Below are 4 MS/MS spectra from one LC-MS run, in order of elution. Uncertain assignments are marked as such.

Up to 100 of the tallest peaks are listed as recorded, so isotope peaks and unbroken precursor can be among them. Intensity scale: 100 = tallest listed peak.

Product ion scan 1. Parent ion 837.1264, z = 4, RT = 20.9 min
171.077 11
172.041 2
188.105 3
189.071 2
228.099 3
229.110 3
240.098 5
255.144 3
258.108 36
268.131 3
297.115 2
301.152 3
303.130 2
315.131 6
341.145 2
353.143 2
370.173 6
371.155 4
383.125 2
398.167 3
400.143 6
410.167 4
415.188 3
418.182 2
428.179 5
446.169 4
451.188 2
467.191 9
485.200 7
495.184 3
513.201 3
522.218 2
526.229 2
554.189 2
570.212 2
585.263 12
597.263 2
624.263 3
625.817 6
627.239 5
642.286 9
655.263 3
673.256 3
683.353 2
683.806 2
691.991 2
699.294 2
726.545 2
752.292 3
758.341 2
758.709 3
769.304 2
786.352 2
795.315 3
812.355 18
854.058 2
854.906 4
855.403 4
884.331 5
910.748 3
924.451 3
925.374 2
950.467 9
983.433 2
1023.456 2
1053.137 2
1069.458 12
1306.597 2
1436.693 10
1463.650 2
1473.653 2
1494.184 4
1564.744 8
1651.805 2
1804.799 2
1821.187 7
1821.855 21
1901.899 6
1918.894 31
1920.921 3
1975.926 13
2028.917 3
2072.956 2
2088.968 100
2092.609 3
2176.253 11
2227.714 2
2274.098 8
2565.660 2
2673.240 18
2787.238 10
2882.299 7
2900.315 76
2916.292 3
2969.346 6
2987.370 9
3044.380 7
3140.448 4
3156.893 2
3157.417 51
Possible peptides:
  GMP[Oxidation]GSP[Oxidation]GGP[Oxidation]GNDGKP[Oxidation]GPP[Oxidation]GSQGESGRP[Oxidation]GPP[Oxidation]GPSGPR [75%]
  something unlisted [25%]
Peak identities:
  2088.968 y22
  2900.315 y31
  3157.417 y34
  258.108 internal P[Oxidation]GS
  1918.894 y20
  1821.855 y19
  2673.240 y28
  1975.926 y21
  585.263 internal P[Oxidation]GNDGK
  171.077 internal P[Oxidation]G
  2787.238 y30
  1436.693 y15
  950.467 y10
  2987.370 y32
  2274.098 y24
  1564.744 y16
  485.200 internal P[Oxidation]GSP[Oxidation]GG
  2882.299 y31-H2O
  3044.380 y33
  625.817 y13++
  1901.899 y20-NH3
  315.131 internal QGE
  2969.346 y32-H2O
  240.098 internal P[Oxidation]GS-H2O
  428.179 internal P[Oxidation]GSP[Oxidation]G
  446.169 b5
  1494.184 y32++
  855.403 y18++ iso1
  3140.448 y34-NH3
  371.155 internal P[Oxidation]GSP[Oxidation]
  854.906 y18++
  398.167 internal P[Oxidation]GGP[Oxidation]G
  758.709 y24+++
  655.263 b8-H2O
  268.131 internal P[Oxidation]GP
  673.256 b8
  910.748 y29+++
  228.099 internal P[Oxidation]GG
  255.144 y2-NH3
  301.152 internal DGK
  1804.799 y19-NH3
  683.353 y7
  1651.805 y17
  189.071 b2
  854.058 y27+++
  341.145 internal P[Oxidation]GGP[Oxidation]
  1053.137 y34+++

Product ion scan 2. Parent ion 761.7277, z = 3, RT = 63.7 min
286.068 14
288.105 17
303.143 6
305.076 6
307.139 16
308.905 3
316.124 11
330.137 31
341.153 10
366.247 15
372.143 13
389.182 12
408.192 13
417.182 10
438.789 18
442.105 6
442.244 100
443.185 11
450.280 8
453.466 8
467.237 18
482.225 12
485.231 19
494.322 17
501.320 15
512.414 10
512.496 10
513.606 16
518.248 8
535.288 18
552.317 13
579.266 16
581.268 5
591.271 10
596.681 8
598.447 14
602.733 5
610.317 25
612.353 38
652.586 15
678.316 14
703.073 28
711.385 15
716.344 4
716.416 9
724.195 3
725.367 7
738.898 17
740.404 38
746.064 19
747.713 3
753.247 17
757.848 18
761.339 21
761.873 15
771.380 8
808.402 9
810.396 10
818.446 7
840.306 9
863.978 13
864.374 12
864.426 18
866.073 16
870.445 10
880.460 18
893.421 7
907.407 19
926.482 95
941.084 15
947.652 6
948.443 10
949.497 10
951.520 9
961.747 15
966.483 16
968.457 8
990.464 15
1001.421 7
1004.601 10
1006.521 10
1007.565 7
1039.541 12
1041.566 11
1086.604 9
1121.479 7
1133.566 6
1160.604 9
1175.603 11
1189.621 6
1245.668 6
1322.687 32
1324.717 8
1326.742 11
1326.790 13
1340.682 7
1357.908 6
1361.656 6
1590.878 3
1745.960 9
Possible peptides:
  GSQGPPGP[Oxidation]IGPP[Oxidation]GLIGEQGIP[Oxidation]GPR [20%]
  GSQGPP[Oxidation]GPIGPP[Oxidation]GLIGEQGIP[Oxidation]GPR [10%]
  something unlisted [70%]
Same sequence; the site is what is uncertain.
Peak identities for the leading candidate:
  442.244 y4
  926.482 y9
  740.404 y7
  612.353 y6
  1322.687 y13
  330.137 b4
  535.288 internal PPGP[Oxidation]IG
  864.426 b10
  880.460 y18++
  738.898 y15++
  1039.541 y10
  1340.682 b15-NH3
  581.268 b7

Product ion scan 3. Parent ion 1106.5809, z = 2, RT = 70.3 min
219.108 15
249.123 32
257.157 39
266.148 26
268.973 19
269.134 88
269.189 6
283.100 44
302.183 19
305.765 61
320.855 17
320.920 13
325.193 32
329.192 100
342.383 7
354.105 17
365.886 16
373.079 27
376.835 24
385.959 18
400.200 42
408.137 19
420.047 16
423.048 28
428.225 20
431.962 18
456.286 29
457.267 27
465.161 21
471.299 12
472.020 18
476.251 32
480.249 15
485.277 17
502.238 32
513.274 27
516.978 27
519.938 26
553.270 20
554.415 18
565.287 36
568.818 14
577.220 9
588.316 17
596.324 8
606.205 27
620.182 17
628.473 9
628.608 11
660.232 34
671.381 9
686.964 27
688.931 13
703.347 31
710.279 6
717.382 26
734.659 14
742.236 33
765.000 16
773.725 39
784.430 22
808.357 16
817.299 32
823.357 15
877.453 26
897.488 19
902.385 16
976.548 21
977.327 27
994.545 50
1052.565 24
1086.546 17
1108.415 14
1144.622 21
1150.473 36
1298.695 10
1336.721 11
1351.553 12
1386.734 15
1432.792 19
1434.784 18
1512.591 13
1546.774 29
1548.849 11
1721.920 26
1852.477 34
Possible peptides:
  GGLGGPGGLGGPGGLGGPGGLGGAGVPGR [75%]
  something unlisted [25%]
Peak identities:
  329.192 y3
  994.545 y12
  877.453 b12
  553.270 b8
  897.488 y11
  1086.546 b15-H2O
  485.277 y5
  596.324 y7-NH3

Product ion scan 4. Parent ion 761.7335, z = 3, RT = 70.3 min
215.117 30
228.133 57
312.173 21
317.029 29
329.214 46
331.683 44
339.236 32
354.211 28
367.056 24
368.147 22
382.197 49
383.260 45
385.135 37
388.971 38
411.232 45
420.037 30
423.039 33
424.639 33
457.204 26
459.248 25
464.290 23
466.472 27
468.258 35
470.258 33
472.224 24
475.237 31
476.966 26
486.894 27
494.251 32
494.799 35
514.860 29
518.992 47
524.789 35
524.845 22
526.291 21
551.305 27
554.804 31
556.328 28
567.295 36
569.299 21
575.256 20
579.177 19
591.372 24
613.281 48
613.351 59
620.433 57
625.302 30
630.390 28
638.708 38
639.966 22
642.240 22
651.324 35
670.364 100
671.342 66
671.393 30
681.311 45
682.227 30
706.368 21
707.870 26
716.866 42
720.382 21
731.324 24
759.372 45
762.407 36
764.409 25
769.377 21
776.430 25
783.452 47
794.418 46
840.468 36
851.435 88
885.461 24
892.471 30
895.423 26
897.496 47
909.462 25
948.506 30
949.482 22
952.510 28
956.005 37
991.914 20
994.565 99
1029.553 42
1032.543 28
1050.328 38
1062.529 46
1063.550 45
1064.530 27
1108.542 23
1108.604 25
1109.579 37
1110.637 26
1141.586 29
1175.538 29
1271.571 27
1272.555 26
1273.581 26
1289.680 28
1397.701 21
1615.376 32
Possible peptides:
  AGGLGGPGGLGGPGGLGGPGGLGGAGVPGR [90%]
Peak identities:
  670.364 y8
  994.565 y12
  851.435 b12
  613.351 y7
  783.452 y9
  897.496 y11
  1062.529 b15
  794.418 b11
  411.232 y4-NH3
  956.005 y25-NH3++
  567.295 b8
  840.468 y10
  468.258 y5-NH3
  554.804 y14++
  948.506 b13
  215.117 y2-NH3
  1289.680 b18
  556.328 y6
  1108.604 y14
  312.173 y3-NH3
  526.291 y13++

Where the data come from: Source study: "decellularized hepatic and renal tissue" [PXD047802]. The sample material stems from Mus musculus. The study characterizes the extracellular matrix proteome (matrisome) of mouse liver and kidney scaffolds produced by whole-organ perfusion decellularization. Decellularized liver and kidney scaffolds were analyzed by label-free shotgun proteomics to compare tissue-specific matrisome composition. Digestion was done with trypsin. The mass spectrometer used for acquisition was impact II.